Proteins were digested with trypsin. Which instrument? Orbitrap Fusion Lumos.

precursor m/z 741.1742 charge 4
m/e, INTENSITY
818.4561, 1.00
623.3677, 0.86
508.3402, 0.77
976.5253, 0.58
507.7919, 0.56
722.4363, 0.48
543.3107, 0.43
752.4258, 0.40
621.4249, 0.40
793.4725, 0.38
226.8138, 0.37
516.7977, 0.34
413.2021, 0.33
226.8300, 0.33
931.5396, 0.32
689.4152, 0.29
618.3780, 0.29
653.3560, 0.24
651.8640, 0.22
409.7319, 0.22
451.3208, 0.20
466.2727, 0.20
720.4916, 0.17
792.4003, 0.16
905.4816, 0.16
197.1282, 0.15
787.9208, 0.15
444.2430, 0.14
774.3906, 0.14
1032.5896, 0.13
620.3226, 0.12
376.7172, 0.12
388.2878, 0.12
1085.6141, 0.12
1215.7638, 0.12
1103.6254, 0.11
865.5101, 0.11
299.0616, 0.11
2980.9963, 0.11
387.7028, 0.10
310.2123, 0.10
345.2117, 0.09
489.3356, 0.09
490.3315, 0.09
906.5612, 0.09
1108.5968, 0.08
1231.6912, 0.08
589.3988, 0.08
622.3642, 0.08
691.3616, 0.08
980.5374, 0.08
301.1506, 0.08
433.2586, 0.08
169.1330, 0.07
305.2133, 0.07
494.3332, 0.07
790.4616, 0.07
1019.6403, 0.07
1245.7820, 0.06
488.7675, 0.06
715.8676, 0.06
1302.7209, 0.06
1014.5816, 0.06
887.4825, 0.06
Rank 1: [+304.2071]-AIEAEITAQASQGATPVLLAVDGK[+304.2071] - almost certain, 99%
Molecular formula: C118[13C]14H223N29[15N]4O42 | Mass error: -0.1 ppm | Bond coverage: 17 of 23
Fragment annotation:
m/z 169.1330: internal PV-CO
m/z 197.1282: internal PV
m/z 301.1506: internal TAQ
m/z 305.2133: cleaved tag
m/z 310.2123: internal PVL
m/z 451.3208: y1
m/z 489.3356: b2
m/z 490.3315: y2-H2O
m/z 494.3332: internal PVLLA
m/z 508.3402: y2
m/z 618.3780: b3
m/z 623.3677: y3
m/z 689.4152: b4
m/z 722.4363: y4
m/z 790.4616: a5
m/z 793.4725: y5
m/z 818.4561: b5
m/z 906.5612: y6
m/z 931.5396: b6
m/z 1014.5816: b7-H2O
m/z 1019.6403: y7
m/z 1032.5896: b7
m/z 1085.6141: b8-H2O
m/z 1103.6254: b8
m/z 1215.7638: y9
m/z 1231.6912: b9
m/z 1302.7209: b10
Probable co-eluting peptide: [+304.2071]-EGEATLAPSLDLVGK[+304.2071]I/3 at m/z 741.10, with b3 620.3226, y3 621.4249, b4 691.3616, y4 720.4916, b5 792.4003, b7 976.5253